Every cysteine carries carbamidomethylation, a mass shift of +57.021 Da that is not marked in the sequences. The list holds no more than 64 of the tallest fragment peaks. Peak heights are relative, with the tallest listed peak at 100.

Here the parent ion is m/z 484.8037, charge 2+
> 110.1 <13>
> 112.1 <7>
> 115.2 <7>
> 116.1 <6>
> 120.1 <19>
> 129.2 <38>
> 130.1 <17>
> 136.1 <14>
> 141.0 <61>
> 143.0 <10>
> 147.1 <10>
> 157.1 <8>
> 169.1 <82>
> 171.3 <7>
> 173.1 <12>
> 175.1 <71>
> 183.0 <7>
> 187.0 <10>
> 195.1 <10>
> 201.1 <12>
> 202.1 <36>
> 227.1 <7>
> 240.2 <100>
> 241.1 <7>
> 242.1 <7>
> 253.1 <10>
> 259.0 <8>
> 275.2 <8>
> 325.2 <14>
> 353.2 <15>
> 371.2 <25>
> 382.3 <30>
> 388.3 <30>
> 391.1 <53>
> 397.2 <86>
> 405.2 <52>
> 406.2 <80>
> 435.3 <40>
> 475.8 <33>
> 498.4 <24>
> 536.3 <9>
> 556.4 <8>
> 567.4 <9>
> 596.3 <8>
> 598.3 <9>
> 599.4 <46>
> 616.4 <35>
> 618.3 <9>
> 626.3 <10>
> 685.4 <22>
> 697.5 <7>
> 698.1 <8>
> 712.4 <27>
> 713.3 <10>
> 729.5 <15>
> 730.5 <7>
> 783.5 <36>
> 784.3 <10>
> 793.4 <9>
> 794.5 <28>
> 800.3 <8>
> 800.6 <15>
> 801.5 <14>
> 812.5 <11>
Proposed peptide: (+26.02)-AAALTALRR 0.80
Observed mass: 967.593 Da
Explained peaks:
141.0  a2
157.1  y1-18
169.1  b2
175.1  y1
240.2  b3
353.2  b4
475.8  p-18^2
498.4  y4-17
616.4  y5
712.4  y6-17
713.3  y6-17 13C
729.5  y6
730.5  y6 13C
794.5  b8
800.6  y7

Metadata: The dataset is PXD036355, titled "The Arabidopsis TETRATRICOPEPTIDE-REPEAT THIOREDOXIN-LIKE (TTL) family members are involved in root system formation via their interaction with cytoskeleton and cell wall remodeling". Sample source (organism): Arabidopsis thaliana. Sample details: material: seedlings (2-week-old); extract: anti-GFP immunoprecipitate. Proteolytic enzyme: trypsin. MS used: Orbitrap Fusion. Fragments were measured at unit resolution, so match them within 0.5 m/z.